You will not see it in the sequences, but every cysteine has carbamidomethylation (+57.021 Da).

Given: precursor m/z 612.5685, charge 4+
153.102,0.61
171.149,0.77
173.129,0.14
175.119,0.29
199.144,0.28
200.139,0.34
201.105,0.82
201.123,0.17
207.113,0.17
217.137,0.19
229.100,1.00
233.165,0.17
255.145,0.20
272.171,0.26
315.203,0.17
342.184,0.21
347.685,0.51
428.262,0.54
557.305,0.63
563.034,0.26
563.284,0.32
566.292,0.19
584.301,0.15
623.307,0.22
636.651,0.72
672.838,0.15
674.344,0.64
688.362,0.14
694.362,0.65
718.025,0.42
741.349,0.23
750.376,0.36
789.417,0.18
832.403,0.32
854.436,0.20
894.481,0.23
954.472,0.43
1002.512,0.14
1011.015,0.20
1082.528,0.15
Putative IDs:
* VVPMLPDRLSGDLCSLHEGVPR: 0.99
Modified residues: only the fixed ones | Calculated monoisotopic mass: 2446.2461 Da | Share of listed intensity explained: 74% | Cleavages seen: 11 of 21 | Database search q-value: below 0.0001 | From protein: Ribonuclease R (rnr, Q5LN82) | Species: Ruegeria pomeroyi | Stretches of unproven order: P6-D12, L13-C14, S15-L16, G19-V20
Labelled peaks: 171.15 a2, 173.13 int. LS-CO, 175.12 y1, 199.14 b2, 201.11 int. PM-CO, 201.12 int. LS, 229.10 int. PM, 255.15 y2-NH3, 272.17 y2, 342.18 int. PML, 347.69 y6^2, 428.26 y4, 557.31 y5, 563.03 y20^4, 563.28 y20^4 13C, 584.30 y10^2, 636.65 y17^3, 674.34 y18^3, 694.36 y6, 718.03 y19^3, 750.38 y20^3, 894.48 y8, 954.47 y17^2, 1011.02 y18^2

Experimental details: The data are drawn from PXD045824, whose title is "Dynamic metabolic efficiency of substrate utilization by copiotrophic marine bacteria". Species in the dataset: Alteromonas macleodii and Ruegeria pomeroyi DSS-3. Recorded for this sample: strain: DSS-3; material: cells; medium: glucose + acetate. The protease used was trypsin. Instrument of acquisition: Orbitrap Fusion.